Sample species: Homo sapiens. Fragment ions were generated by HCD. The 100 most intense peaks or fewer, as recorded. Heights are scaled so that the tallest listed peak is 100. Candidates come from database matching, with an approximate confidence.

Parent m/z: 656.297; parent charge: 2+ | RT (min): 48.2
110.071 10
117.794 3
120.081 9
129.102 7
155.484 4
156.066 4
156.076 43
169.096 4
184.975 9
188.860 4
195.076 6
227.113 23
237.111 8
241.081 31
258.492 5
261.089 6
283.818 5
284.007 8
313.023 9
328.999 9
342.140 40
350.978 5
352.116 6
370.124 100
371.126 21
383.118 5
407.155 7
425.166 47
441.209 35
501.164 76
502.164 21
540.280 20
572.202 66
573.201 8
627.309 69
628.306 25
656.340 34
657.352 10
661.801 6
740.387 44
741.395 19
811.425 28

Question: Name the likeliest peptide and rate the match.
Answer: (-17.03)-QEEMALSVVDAH
How sure: very high

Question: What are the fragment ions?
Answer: 110.071 immonium H, 156.076 y1, 227.113 y2, 241.081 b2, 261.089 int(EM), 342.140 y3, 352.116 b3-H2O, 370.124 b3, 371.126 b3 M+1, 441.209 y4, 501.164 b4, 502.164 b4 M+1, 540.280 y5, 572.202 b5, 573.201 b5 M+1, 627.309 y6, 740.387 y7, 741.395 y7 M+1, 811.425 y8

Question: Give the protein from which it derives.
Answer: E3 ubiquitin-protein ligase TRIM23 (TRIM23, P36406), residues 302 to 313.